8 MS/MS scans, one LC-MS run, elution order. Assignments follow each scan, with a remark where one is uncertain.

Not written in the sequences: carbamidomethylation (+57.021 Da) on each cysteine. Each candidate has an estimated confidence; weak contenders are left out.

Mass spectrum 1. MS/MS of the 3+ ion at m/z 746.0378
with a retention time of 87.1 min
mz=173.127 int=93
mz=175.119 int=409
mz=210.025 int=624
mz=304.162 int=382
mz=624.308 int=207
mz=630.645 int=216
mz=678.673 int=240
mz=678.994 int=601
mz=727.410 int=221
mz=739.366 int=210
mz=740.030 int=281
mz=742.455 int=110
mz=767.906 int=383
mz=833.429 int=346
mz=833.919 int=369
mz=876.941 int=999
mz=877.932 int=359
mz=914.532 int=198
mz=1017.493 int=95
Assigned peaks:
y1 +R	175.119
y15^2	767.906
y16^2 +M	833.429
y17^2 +S	876.941
y20^2 +SGH	1017.493
a2	173.127
p-18^3	739.366
First choice: SISGHSMGGHGALVCALRNPGR selected as M+2
Confidence in the match: 60%

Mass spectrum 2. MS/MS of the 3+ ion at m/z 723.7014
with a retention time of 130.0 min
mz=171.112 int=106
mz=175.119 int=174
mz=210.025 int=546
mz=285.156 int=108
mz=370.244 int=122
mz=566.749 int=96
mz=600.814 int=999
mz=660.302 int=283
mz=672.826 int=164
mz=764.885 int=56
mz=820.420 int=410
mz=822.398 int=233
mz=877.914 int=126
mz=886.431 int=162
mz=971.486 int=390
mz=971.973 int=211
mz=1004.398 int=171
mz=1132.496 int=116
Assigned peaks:
y1 +R	175.119
y6	660.302
y9 +DNN(+0.98)	1004.398
y10 +K	1132.496
y10^2	566.749
y12^2 +IV	672.826
y14^2 +AI	764.885
y15^2 +D	822.398
y16^2 +Q	886.431
y18^2 +GL	971.486
b4	285.156
y16-17^2	877.914
int GI	171.112
First choice: GGIGLQDAIIVKDNN(+0.98)GQEGNR
Confidence in the match: 85%
Alternatives: GGIGLQDAIIVKDN(+0.98)NGQEGNR (confidence 10%)
Localization is not certain.
Share of listed intensity explained: 49%
From protein: Outer membrane ferric siderophore receptor (PP_0267, Q88R67)
Residues: 569-589

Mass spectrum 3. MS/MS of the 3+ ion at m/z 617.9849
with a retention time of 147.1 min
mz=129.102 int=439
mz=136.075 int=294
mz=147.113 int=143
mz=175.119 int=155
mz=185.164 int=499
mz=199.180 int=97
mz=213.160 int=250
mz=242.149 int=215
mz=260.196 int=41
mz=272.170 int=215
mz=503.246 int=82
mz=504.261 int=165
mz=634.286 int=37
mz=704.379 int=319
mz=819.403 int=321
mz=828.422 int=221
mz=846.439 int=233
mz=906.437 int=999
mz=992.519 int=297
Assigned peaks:
y1 +K	147.113
y2 +L	260.196
y4 +DE	504.261
y6 +SL	704.379
y7 +D	819.403
y8 +S	906.437
b2 +LV	213.160
b8	846.439
y1-18	129.102
b8-18	828.422
a2	185.164
First choice: LVMKDGTTVSDSLDELK selected as M+1
Confidence in the match: 60%
Alternatives: LVMKEGSTVSDSLDELK selected as M+1 (confidence 25%); LVM(+15.99)KEGTAVSDSLDELK selected as M+1 (confidence 10%)
Different peptides fit this precursor.

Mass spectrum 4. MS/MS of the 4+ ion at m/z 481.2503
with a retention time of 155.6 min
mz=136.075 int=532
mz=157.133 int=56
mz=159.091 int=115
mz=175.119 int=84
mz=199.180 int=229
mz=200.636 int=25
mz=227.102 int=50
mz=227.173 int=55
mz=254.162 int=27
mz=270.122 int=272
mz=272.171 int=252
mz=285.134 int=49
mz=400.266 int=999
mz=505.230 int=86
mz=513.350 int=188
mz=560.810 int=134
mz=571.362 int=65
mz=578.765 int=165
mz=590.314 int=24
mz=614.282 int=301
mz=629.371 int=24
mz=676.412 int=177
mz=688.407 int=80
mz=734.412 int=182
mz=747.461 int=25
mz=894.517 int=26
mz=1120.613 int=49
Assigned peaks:
y3 +PRK	400.266
y3^2	200.636
y4 +L	513.350
y5 +Y	676.412
y7 +FA	894.517
y9 +PE	1120.613
y9^2	560.810
b8-18^2	505.230
b9-18^2	578.765
b10-18^2	614.282
int PE	227.102
int PR	254.162
int FH	285.134
imm Y	136.075
imm W	159.091
First choice: QWTTFHPEFAYLPRK selected as M+1
Confidence in the match: 90%
Share of listed intensity explained: 68%
From protein: Sulphite reductase hemoprotein, beta subunit (cysI, Q88KB9)
Residues: 151-165

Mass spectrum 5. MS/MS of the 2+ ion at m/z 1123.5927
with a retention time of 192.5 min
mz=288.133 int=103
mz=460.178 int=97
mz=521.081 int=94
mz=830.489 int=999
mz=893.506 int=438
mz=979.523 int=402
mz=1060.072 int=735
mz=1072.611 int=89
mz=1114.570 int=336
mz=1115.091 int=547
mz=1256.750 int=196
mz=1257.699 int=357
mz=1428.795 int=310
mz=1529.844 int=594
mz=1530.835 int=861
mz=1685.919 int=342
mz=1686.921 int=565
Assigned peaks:
y7	830.489
y9 +NK	1072.611
y11 +LA	1256.750
y13 +GD	1428.795
y14 +T	1529.844
y16 +GV	1685.919
b2 +TW	288.133
b4 +GD	460.178
y14 13C	1530.835
y16 13C	1686.921
First choice: TWGDVGVTGDLANKPIQLFGR selected as M+2
Confidence in the match: 90%
Share of listed intensity explained: 59%
From protein: Phosphate-binding protein (PP_5329, Q88C54)
Residues: 161-181

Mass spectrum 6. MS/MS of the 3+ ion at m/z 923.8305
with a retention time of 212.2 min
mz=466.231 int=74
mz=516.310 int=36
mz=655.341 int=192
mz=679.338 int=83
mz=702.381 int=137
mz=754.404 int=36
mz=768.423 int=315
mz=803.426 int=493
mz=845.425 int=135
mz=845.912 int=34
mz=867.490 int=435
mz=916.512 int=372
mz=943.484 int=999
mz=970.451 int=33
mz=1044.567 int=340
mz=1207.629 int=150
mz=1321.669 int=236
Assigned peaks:
y4	516.310
y6 +AD	702.381
y7 +T	803.426
y8 +L	916.512
y9 +Q	1044.567
y10 +Y	1207.629
y11 +N	1321.669
b7	655.341
b8 +L	768.423
b9 +V	867.490
First choice: LVEGGAQLVPVGPEVNYQLTADLVER selected as M+3
Confidence in the match: 70%
Alternatives: LVEGGAQLVPVGPEVNYQLTAELVDR selected as M+3 (confidence 15%)
Different peptides fit this precursor.

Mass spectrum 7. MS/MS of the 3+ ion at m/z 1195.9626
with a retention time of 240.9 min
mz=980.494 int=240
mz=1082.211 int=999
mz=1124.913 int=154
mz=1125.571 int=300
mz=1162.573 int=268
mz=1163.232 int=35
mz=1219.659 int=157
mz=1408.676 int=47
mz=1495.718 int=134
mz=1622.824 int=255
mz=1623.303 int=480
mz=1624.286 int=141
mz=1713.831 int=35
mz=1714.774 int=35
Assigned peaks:
y13	1408.676
y14 +S	1495.718
y16 +SM	1713.831
y32^2	1622.824
y32^3	1082.211
y33^3 +K	1124.913
First choice: VIKPGPVQMAGPTAVLQALSMSGGLDKFADESEIK selected as M+1
Confidence in the match: 55%

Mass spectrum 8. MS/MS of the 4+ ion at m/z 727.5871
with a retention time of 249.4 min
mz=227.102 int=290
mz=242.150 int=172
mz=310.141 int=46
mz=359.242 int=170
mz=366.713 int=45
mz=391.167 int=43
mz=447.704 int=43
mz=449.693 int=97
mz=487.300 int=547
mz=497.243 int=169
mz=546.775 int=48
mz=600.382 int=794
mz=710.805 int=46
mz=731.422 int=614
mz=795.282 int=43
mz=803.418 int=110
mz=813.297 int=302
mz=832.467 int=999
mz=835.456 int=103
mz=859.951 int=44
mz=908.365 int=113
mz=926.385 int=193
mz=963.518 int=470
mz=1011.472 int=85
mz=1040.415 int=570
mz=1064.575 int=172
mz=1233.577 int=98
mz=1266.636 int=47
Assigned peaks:
y3 +ALR	359.242
y4 +Q	487.300
y5 +I	600.382
y6 +M	731.422
y7 +T	832.467
y8 +M	963.518
y9 +T	1064.575
y11 +TT	1266.636
b7	813.297
b8 +I	926.385
b9 +N	1040.415
b7-18	795.282
b8-18	908.365
b13-18^2	710.805
int PE	227.102
int IQ	242.150
First choice: MNDHNNSINPETAMATTTMTMIQALR selected as M+1
Confidence in the match: 90%
Share of listed intensity explained: 86%

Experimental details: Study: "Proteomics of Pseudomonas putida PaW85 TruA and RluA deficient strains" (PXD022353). Biological source: Pseudomonas putida KT2440. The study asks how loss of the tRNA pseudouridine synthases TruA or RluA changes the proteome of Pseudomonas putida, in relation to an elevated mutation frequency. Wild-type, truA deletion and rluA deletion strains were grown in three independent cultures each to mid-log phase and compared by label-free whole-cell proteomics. Sample details: strain: PaW85 (KT2440 isogenic); material: whole cells; genotype: rluA deletion; medium: M9 glucose + casamino acids; time: mid-log phase. Digested with trypsin. Spectrometer: LTQ Orbitrap XL.